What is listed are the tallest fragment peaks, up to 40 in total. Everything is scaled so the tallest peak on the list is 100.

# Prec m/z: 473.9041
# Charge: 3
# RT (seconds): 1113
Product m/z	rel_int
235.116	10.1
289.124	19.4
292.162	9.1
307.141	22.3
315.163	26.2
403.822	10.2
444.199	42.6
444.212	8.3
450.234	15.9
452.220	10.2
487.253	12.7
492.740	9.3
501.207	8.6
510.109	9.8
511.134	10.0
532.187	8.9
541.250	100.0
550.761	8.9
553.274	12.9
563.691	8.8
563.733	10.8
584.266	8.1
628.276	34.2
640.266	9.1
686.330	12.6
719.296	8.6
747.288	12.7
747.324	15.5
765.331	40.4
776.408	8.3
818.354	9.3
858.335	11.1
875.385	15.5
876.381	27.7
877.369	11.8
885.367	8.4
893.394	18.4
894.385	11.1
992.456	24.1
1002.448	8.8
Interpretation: ISNIVQHSPHC[Carbamidomethyl]K [99%]
Modified residues: carbamidomethylation on C11 | Chemical formula: C60H98N20O18S | Theoretical neutral mass: 1418.7089 Da | Explained intensity: 60% | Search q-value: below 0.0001 | Residues the ladder does not order: I1-N3, C11-K12
Explained peaks: 235.116 is internal-PH | 307.141 is y2 | 315.163 is b3 | 444.199 is y3 | 452.220 is internal-VQHS | 541.250 is y4 | 553.274 is y9(2+) | 628.276 is y5 | 747.324 is y6-H2O | 765.331 is y6 | 875.385 is y7-H2O | 876.381 is y7-NH3 | 893.394 is y7 | 992.456 is y8

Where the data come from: Sample conditions: organism: Macaca fascicularis; material: sperm. Peptides were generated by digestion with trypsin. Instrument = timsTOF Pro.